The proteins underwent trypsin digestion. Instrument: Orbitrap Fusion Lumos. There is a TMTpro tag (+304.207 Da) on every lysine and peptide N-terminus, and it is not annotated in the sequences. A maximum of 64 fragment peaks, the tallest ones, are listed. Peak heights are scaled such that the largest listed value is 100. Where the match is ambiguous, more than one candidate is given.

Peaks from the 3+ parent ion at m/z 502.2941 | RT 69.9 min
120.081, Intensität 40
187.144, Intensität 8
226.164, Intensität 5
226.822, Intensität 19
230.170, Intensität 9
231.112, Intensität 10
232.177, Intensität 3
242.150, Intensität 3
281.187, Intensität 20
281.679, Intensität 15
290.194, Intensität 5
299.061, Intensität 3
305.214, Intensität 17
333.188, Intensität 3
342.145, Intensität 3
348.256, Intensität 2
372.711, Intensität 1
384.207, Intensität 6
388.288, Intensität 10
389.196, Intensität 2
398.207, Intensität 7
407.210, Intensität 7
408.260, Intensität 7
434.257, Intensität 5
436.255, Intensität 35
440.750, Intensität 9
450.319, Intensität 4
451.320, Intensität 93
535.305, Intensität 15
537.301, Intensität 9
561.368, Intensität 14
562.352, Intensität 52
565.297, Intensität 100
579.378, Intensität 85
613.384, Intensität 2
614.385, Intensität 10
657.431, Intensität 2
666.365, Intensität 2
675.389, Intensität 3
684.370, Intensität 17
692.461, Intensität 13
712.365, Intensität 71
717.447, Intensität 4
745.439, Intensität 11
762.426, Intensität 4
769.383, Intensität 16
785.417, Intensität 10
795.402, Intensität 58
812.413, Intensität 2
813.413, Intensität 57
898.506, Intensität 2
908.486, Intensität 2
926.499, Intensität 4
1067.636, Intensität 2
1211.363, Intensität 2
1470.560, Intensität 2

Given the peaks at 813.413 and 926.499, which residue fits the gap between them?
The gap amounts to 113.086; the matching residue is leucine or isoleucine (L/I) at residue mass 113.084.

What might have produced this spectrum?
MEFTIQK
Estimated confidence: 99%

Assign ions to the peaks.
ion	m/z
y1	451.320
y1++	226.164
y2	579.378
y2++	290.194
y3	692.461
b1	436.255
b2	565.297
b3	712.365
b4	813.413
b5	926.499
y2-H2O	561.368
y2-NH3	562.352
y2-NH3++	281.679
b4-H2O	795.402
b5-H2O	908.486
a1	408.260
a2	537.301
a3	684.370
a4	785.417
a5	898.506
internal IQ	242.150
F immonium	120.081
tag ion	305.214

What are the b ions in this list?
b1, b2, b3, b4 and b5.

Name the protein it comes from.
Mg-protoporphyrin IX monomethyl ester oxidative cyclase (AZI85_01235, A0A150WWC6), residues 38 to 44; it is shared, with other genes numbering 1.

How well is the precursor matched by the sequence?
The expected m/z is 502.2945, making the error -0.8 ppm.